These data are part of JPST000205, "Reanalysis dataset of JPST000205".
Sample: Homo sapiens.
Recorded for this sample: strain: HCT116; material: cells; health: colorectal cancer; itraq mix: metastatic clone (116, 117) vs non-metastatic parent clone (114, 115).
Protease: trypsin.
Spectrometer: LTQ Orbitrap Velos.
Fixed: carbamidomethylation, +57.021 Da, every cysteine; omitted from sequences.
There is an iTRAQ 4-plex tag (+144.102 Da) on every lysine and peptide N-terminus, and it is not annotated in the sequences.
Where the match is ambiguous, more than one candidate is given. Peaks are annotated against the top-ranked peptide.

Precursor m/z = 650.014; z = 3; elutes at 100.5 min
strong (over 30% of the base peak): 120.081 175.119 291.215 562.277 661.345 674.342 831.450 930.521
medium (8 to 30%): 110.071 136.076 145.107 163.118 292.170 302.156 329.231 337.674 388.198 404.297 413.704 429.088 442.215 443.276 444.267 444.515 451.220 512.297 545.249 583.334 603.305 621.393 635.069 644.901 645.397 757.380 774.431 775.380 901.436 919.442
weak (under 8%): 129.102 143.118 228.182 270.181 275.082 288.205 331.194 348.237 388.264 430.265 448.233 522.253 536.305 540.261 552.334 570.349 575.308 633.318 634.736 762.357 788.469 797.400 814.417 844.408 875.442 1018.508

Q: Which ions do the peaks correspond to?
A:
| m/z | ion |
|---|---|
| 175.119 | y1+ |
| 270.181 | int VGL |
| 275.082 | int NC |
| 288.205 | y2+ |
| 329.231 | b2+ |
| 443.276 | b3+ |
| 448.233 | y3+ |
| 545.249 | y4-NH3+ |
| 562.277 | y4+ |
| 575.308 | a4+ |
| 603.305 | b4+ |
| 661.345 | y5+ |
| 674.342 | b5+ |
| 757.380 | b6-H2O+ |
| 774.431 | y6+ |
| 814.417 | y7-NH3+ |
| 831.450 | y7+ |
| 844.408 | b7-H2O+ |
| 901.436 | b8-H2O+ |
| 919.442 | b8+ |
| 930.521 | y8+ |
| 1018.508 | b9+ |

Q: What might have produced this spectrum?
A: AINCATSGVVGLVNCLR
Certainty: high, 99%
Could also be: none in contention
Probable second peptide in the scan: YMTISGFQIEETIDR [z=3] - b3+ 540.261, y5+ 633.318, b6+ 797.400, y7+ 875.442